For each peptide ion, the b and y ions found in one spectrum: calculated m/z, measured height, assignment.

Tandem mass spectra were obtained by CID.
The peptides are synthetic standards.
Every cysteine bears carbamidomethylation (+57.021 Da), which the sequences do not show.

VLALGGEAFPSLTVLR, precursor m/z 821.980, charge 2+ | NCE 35
284.197	5	b3
288.203	1	y2
387.271	2	y3
397.281	3	b4
454.302	3	b5
466.782	1	y8 2+
488.319	8	y4
502.300	1	y9 2+
511.324	1	b6
595.332	2	y11 2+
601.403	2	y5
623.843	1	y12 2+
640.366	12	b7
680.385	10	y13 2+
688.435	3	y6
711.404	24	b8
715.904	12	y14 2+
772.446	1	y15 2+
785.488	100	y7
858.472	39	b9
932.556	52	y8
955.525	2	b10
1003.594	34	y9
1042.557	1	b11
1132.636	8	y10
1155.641	4	b12
1189.658	16	y11
1246.679	29	y12
1256.688	2	b13
1355.757	1	b14
1359.763	4	y13
1430.800	2	y14
1468.841	2	b15

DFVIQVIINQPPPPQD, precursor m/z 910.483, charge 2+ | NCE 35
263.103	1	b2
359.156	3	y3
362.171	5	b3
456.209	14	y4
475.255	7	b4
553.262	12	y5
603.314	2	b5
650.314	100	y6
702.382	27	b6
778.373	17	y7
815.466	54	b7
892.416	96	y8
928.550	21	b8
1005.500	52	y9
1042.593	10	b9
1118.584	29	y10
1170.652	53	b10
1217.652	7	y11
1267.704	7	b11
1345.711	10	y12
1364.757	2	b12
1458.795	2	y13
1461.810	1	b13
1557.864	1	y14
1558.863	1	b14

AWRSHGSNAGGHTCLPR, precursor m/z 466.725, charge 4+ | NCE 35
175.119	8	y1
193.132	1	y3 2+
213.443	4	b5 3+
232.451	2	b6 3+
251.132	1	b4 2+
258.124	8	b2
261.461	2	b7 3+
261.803	9	y6 3+
272.172	18	y2
273.147	7	y4 2+
299.476	3	b8 3+
319.662	46	b5 2+
323.155	3	b9 3+
323.496	36	y9 3+
323.671	36	y5 2+
342.162	5	b10 3+
348.172	36	b6 2+
361.169	6	b11 3+
361.510	5	y10 3+
385.256	31	y3
390.521	12	y11 3+
391.688	44	b7 2+
392.200	29	y6 2+
406.855	29	b12 3+
409.528	14	y12 3+
414.225	13	b3
420.711	7	y7 2+
440.538	35	b13 3+
448.710	74	b8 2+
449.222	100	y8 2+
455.214	81	y13 3+
484.225	11	y14 3+
484.228	11	b9 2+
484.740	31	y9 2+
493.881	3	b14 3+
501.257	4	b4
512.739	7	b10 2+
536.259	35	y15 3+
541.250	57	b11 2+
541.762	57	y10 2+
545.286	35	y4
563.927	5	b16 3+
585.278	22	y11 2+
598.285	30	y16 3+
609.779	32	b12 2+
613.788	68	y12 2+
638.316	27	b5
646.334	38	y5
660.303	2	b13 2+
682.318	4	y13 2+
695.337	3	b6
725.834	1	y14 2+
782.369	3	b7
783.393	2	y6
796.860	2	b15 2+
803.884	1	y15 2+
840.414	1	y7
845.387	1	b16 2+
896.924	1	y16 2+
897.436	2	y8
967.449	1	b9
968.473	1	y9
1024.471	1	b10
1081.492	3	b11
1082.516	1	y10

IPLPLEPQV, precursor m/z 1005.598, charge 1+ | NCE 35
324.228	2	b3
343.198	26	y3
421.281	6	b4
472.240	2	y4
534.365	6	b5
585.324	1	y5
663.408	100	b6
682.377	64	y6
760.460	1	b7
795.461	12	y7
888.519	14	b8
892.514	8	y8

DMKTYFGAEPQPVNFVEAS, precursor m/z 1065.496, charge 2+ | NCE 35
306.130	1	y3
375.170	2	b3
405.198	2	y4
476.217	2	b4
522.229	2	b9 2+
552.266	3	y5
639.281	8	b5
666.309	7	y6
683.311	5	b12 2+
765.378	4	y7
786.349	22	b6
843.371	6	b7
862.430	41	y8
863.401	14	b15 2+
912.935	17	b16 2+
914.408	41	b8
942.462	15	y17 2+
977.456	25	b17 2+
990.489	6	y9
1007.983	29	y18 2+
1012.975	59	b18 2+
1043.450	100	b9
1087.542	86	y10
1140.503	4	b10
1216.584	43	y11
1268.562	50	b11
1287.622	6	y12
1344.643	25	y13
1365.614	2	b12
1464.683	22	b13
1491.711	13	y14
1578.726	8	b14
1654.775	2	y15
1725.794	6	b15
1755.822	3	y16
1824.863	9	b16
1953.905	1	b17

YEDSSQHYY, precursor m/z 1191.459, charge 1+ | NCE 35
345.145	1	y2
408.140	1	b3
482.203	11	y3
495.172	1	b4
582.204	1	b5
610.262	1	y4
697.294	3	y5
710.263	2	b6
784.326	17	y6
847.322	43	b7
899.353	13	y7
1010.385	100	b8
1028.396	3	y8

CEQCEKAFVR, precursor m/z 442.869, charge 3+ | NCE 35
137.597	1	y2 2+
175.119	10	y1
211.132	4	y3 2+
246.650	5	y4 2+
274.187	22	y2
290.081	32	b2
310.698	22	y5 2+
375.219	13	y6 2+
418.139	29	b3
418.157	29	b6 2+
421.256	64	y3
453.676	4	b7 2+
455.234	59	y7 2+
492.293	73	y4
519.263	100	y8 2+
527.210	5	b8 2+
576.744	4	b9 2+
578.170	12	b4
583.785	57	y9 2+
620.388	13	y5
707.212	10	b5
749.430	2	y6
835.307	1	b6
906.344	1	b7
909.461	1	y7
1053.413	1	b8

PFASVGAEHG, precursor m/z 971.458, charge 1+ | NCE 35
316.166	6	b3
342.141	2	y3
403.198	3	b4
413.178	7	y4
470.199	25	y5
502.266	3	b5
559.287	1	b6
569.268	13	y6
630.325	6	b7
656.300	23	y7
727.337	19	y8
759.367	30	b8
874.405	5	y9
896.426	100	b9

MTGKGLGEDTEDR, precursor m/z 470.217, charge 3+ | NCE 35
175.119	2	y1
233.095	8	b2
260.622	2	y4 2+
290.117	4	b3
290.146	4	y2
294.662	1	b6 2+
318.135	2	y5 2+
323.173	1	b7 2+
382.656	1	y6 2+
387.694	4	b8 2+
411.167	1	y7 2+
418.212	1	b4
419.188	5	y3
445.208	5	b9 2+
475.233	1	b5
495.732	3	b10 2+
496.220	3	y9 2+
520.236	5	y4
560.253	3	b11 2+
560.267	3	y10 2+
588.778	72	y11 2+
617.766	2	b12 2+
635.263	8	y5
639.302	100	y12 2+
764.306	1	y6
774.381	2	b8
821.327	1	y7
889.408	1	b9
934.411	1	y8
990.456	1	b10
991.433	1	y9

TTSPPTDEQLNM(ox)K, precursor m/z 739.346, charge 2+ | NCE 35
290.135	1	b3
294.148	1	y2
387.187	1	b4
408.191	2	y3
447.205	1	y7 2+
484.240	1	b5
497.729	1	y8 2+
521.275	2	y4
546.255	2	y9 2+
585.288	2	b6
594.782	100	y10 2+
638.298	43	y11 2+
649.334	2	y5
700.315	3	b7
778.376	4	y6
829.357	1	b8
893.403	2	y7
957.416	1	b9
994.451	1	y8
1070.500	1	b10
1091.504	5	y9
1184.543	1	b11
1188.557	6	y10
1275.589	2	y11
1331.578	1	b12

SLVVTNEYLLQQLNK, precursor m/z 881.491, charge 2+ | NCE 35
261.156	5	y2
300.192	8	b3
374.240	16	y3
399.260	16	b4
500.308	19	b5
502.298	30	y4
510.298	6	y8 2+
614.351	20	b6
630.357	64	y5
631.841	21	y10 2+
682.364	7	y11 2+
743.393	100	b7
743.441	100	y6
781.433	25	y13 2+
856.525	85	y7
906.457	15	b8
1019.541	59	b9
1019.588	59	y8
1132.625	62	b10
1148.631	21	y9
1260.683	49	b11
1262.674	40	y10
1363.722	35	y11
1388.742	27	b12
1462.790	13	y12
1501.826	46	b13
1561.858	2	y13
1615.869	44	b14

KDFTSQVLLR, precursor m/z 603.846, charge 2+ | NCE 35
175.119	4	y1
244.129	10	b2
288.203	8	y2
290.142	1	b5 2+
354.172	1	b6 2+
358.227	1	y6 2+
391.198	12	b3
401.287	13	y3
460.248	1	b8 2+
482.285	1	y8 2+
492.245	4	b4
500.355	13	y4
539.798	1	y9 2+
579.277	3	b5
628.414	14	y5
707.336	4	b6
715.446	41	y6
806.404	6	b7
816.494	42	y7
919.488	8	b8
963.562	69	y8
1032.572	12	b9
1078.589	100	y9